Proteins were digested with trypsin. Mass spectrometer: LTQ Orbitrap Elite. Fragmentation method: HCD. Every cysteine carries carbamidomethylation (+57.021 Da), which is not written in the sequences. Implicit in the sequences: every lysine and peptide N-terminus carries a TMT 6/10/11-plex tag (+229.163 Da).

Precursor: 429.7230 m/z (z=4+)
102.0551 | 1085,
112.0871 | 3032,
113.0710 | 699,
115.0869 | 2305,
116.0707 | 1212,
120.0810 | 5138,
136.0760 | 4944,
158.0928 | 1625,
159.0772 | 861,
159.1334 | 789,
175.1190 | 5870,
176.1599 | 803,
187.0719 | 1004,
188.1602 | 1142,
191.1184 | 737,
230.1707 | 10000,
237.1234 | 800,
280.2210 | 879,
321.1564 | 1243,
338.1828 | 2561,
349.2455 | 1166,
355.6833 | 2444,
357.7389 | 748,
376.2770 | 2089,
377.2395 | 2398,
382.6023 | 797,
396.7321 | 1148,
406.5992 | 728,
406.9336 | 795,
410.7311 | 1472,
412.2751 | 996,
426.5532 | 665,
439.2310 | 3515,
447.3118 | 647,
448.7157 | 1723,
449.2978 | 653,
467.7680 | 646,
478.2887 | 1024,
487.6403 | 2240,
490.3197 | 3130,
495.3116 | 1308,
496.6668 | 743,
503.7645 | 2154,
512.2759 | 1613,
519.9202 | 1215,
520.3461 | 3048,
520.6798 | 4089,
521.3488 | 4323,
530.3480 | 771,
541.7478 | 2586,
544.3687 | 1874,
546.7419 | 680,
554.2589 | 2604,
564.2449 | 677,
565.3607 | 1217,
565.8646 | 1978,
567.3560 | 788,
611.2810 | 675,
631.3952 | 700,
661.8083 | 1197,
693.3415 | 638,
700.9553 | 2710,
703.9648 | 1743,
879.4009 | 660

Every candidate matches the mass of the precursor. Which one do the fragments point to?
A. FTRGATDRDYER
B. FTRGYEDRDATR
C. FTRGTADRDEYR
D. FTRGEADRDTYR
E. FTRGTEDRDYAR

Choice D (FTRGEADRDTYR).

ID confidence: 0.99
Peak labels:
y1: 175.12
y2: 338.18
y3: 439.23
y4: 554.26
y5^2: 355.68
y7^2: 448.72
y9^2: 541.75
b1: 377.24
b2: 478.29
b5^2: 410.73
b7^2: 503.76
b9^3: 426.55
y1-NH3: 158.09
y2-NH3: 321.16
y7-NH3: 879.40
y10-NH3^2: 611.28
y11-NH3^2: 661.81
a1: 349.25
GE-CO internal: 159.08
GE internal: 187.07
imm(E): 102.06
imm(R-NH3): 112.09
imm(F): 120.08
imm(Y): 136.08
whole tag: 230.17